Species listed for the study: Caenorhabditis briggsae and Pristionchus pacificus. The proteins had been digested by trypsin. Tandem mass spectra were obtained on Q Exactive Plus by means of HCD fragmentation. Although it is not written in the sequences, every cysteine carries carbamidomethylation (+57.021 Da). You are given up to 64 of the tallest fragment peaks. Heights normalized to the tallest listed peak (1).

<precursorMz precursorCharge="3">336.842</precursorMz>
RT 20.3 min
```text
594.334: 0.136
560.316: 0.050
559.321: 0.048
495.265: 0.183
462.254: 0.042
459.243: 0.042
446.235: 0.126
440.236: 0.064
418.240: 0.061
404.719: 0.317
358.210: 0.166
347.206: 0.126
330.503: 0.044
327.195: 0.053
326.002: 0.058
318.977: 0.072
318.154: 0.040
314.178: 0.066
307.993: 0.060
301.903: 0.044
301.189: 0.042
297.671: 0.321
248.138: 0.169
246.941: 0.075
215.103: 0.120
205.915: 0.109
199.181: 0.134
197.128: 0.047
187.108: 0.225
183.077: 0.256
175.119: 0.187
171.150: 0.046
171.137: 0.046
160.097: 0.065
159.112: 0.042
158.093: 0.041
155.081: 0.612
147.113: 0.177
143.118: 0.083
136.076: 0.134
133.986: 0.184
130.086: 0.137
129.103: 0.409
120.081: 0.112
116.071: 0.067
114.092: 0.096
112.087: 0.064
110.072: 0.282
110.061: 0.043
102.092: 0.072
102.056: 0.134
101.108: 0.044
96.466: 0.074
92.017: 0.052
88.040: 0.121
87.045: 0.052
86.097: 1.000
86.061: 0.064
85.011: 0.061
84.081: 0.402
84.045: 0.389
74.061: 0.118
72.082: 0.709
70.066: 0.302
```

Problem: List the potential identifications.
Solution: EADVVHGPGK - 0.99

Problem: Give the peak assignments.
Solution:
  72.082 Imm-V
  129.103 y1-H2O
  84.081 Imm-K-NH3
  84.045 Imm-E-H2O
  297.671 y6 2+
  404.719 y8 2+
  70.066 Imm-P
  110.072 Imm-H
  183.077 b2-H2O
  187.108 y2-NH3
  495.265 y5
  147.113 y1
  248.138 y5 2+
  358.210 y4
  130.086 y1-NH3
  594.334 y6
  102.056 a1
  347.206 y7 2+
  88.040 Imm-D
  74.061 y1 2+
  440.236 y9 2+
  101.108 Imm-K
  301.189 y3

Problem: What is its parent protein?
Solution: protein O-GlcNAc transferase (WBGene00305189, A0A8R1Z711, Pristionchus pacificus), residues 901 to 910.

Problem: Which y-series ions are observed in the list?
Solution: y1, y3, y4, y5, y6, y7, y8 and y9.

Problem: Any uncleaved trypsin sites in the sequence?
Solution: None present.

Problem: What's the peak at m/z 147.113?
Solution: m/z 147.113 represents y1, namely the last residue (K), charge 1+.